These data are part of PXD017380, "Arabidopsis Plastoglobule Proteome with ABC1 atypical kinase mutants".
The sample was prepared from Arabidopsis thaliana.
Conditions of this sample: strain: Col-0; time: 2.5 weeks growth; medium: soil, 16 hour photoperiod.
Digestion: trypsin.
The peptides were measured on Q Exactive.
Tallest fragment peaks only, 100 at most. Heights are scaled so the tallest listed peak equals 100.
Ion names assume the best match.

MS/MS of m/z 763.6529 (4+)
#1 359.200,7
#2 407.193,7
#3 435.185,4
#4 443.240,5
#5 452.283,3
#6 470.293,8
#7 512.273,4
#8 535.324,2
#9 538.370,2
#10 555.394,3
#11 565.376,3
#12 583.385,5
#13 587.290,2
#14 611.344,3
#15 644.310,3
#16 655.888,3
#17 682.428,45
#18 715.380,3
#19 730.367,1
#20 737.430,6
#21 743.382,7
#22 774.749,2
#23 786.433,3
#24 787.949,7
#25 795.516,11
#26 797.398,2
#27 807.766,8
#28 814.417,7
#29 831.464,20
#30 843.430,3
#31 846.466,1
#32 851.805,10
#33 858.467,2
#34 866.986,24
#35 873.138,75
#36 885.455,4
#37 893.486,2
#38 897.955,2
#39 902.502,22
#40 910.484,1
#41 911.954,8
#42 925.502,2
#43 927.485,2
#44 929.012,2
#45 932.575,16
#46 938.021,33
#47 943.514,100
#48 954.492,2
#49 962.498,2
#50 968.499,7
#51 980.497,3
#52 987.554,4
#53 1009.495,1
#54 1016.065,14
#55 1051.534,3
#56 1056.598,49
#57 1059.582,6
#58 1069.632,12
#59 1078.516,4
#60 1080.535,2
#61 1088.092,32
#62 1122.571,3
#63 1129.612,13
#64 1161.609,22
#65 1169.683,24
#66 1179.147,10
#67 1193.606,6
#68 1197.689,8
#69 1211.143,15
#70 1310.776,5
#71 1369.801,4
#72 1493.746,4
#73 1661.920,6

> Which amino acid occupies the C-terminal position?
Residue: arginine (R).

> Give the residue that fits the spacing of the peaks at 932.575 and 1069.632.
A residue mass of 137.059, that of histidine (H), matches the observed gap of 137.057.

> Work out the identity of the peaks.
682.428 is y6; 795.516 is y7; 932.575 is y8; 1069.632 is y9; 535.324 is y9^2; 1197.689 is y10; 1310.776 is y11; 655.888 is y11^2; 737.430 is y12^2; 787.949 is y13^2; 1661.920 is y14; 831.464 is y14^2; 866.986 is y15^2; 902.502 is y16^2; 938.021 is y17^2; 987.554 is y18^2; 1016.065 is y19^2; 1059.582 is y20^2; 1088.092 is y21^2; 1161.609 is y22^2; 774.749 is y22^3; 1211.143 is y23^2; 807.766 is y23^3; 873.138 is y25^3; 435.185 is b4; 858.467 is y15-NH3^2; 929.012 is y17-H2O^2; 1129.612 is y22-CH4SO^2; 1179.147 is y23-CH4SO^2; 407.193 is a4; 587.290 is internal PVVM[Oxidation]GS

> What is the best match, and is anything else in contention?
DVGYPVVM[Oxidation]GSGVAAASTYLQHHIPLIPSR
Confidence: firm
Looks chimeric with: GVSLLLPTDVVVADK (2+, m/z 763.45): 583.385 is b6; 846.466 is y8; 943.514 is y9; 1056.598 is y10; 1169.683 is y11; 1369.801 is y13